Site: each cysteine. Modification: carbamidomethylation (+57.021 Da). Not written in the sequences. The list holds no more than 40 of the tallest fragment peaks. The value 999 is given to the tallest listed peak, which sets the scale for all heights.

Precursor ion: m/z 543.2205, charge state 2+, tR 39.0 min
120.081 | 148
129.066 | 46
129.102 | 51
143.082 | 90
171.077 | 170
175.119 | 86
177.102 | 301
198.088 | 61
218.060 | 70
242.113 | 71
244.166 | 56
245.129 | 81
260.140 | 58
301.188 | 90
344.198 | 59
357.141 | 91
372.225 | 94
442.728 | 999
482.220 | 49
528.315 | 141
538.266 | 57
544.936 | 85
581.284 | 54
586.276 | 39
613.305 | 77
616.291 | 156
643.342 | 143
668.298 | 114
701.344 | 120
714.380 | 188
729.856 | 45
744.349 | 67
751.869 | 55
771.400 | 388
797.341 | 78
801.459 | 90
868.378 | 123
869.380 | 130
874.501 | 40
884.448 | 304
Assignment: GCAEWCFR (confidence 90%)
Chemical formula: C46H64N14O13S2; Calculated monoisotopic mass: 1084.4219 Da; Mass error: +4.2 ppm; Backbone bonds with an ion: 5 of 7; Residues whose order the peaks leave open: G1-C2, C6-F7
Peaks accounted for: y1+ 175.119, y3+ 482.220, y4+ 668.298, y5+ 797.341, y6+ 868.378, b2+ 218.060, immonium F 120.081, y6+ 13C 869.380

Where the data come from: The peptides come from proteins digested with trypsin. Mass spectrometer: LTQ Orbitrap Velos.